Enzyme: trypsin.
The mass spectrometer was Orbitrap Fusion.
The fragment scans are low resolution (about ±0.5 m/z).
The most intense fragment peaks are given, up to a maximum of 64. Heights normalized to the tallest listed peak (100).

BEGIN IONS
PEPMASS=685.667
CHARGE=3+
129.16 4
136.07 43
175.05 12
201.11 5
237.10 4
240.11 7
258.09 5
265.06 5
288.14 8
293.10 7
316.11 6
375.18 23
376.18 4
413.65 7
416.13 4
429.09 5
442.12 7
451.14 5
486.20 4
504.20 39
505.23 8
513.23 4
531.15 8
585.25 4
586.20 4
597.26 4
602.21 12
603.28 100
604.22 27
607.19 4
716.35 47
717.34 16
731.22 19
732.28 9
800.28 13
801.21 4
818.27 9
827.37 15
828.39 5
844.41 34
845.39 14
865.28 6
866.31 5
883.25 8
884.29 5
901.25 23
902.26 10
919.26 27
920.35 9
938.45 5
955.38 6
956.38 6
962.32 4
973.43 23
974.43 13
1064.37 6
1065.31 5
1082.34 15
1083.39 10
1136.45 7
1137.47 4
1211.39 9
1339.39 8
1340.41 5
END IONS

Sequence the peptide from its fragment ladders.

The neutral mass calculated from the precursor m/z 685.667 and charge 3+ is 2053.979 Da.

y series, reading in from the C-terminus, initial value water plus a proton (19.018):
y1 175.05: +156.03 = R
y2 288.14: +113.09 = L/I
y3 375.18: +87.04 = S
y4 504.20: +129.02 = E
y5 603.28: +99.08 = V
y6 716.35: +113.07 = L/I
y7 844.41: +128.06 = K/Q
y8 973.43: +129.02 = E
y9 1136.45: +163.02 = Y
MH+ - last y ion: 918.54 = an unassigned stretch

b series, N-terminal residue first, counted from a proton (1.007):
b ion 416.13: +415.12 = an unassigned stretch
b ion 531.15: +115.02 = D
b ion 602.21: +71.06 = A
b ion 731.22: +129.01 = E
b ion 818.27: +87.05 = S
b ion 919.26: +100.99 = T
b ion 1082.34: +163.08 = Y
b ion 1211.39: +129.05 = E
b ion 1339.39: +128.00 = K/Q

That gives (415.12 Da)DAESTYE(K/Q)LVESLR; these steps do not settle the rest. Each L may be isoleucine.

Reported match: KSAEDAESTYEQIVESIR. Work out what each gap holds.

Gap 415.12 -> KSAE (415.207)
Its calculated mass is 2053.980 Da, and the precursor gives 2053.979.

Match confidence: 0.99
What each peak is: 175.05 [y1]; 288.14 [y2]; 375.18 [y3]; 504.20 [y4]; 603.28 [y5]; 716.35 [y6]; 844.41 [y7]; 973.43 [y8]; 1136.45 [y9]; 416.13 [b4]; 531.15 [b5]; 602.21 [b6]; 731.22 [b7]; 818.27 [b8]; 919.26 [b9]; 1082.34 [b10]; 1211.39 [b11]; 1339.39 [b12]; 486.20 [y4-H2O]; 827.37 [y7-NH3]; 956.38 [y8-NH3]; 513.23 [b5-H2O]; 800.28 [b8-H2O]; 901.25 [b9-H2O]; 451.14 [b9-H2O 2+]; 1064.37 [b10-H2O]; 597.26 [b11-H2O 2+]; 136.07 [imm Y]; 376.18 [y3 isotope]; 505.23 [y4 isotope]; 604.22 [y5 isotope]; 717.34 [y6 isotope]; 732.28 [b7 isotope]; 828.39 [y7-NH3 isotope]; 845.39 [y7 isotope]; 902.26 [b9-H2O isotope]; 974.43 [y8 isotope]; 1083.39 [b10 isotope]; 1137.47 [y9 isotope]; 1340.41 [b12 isotope]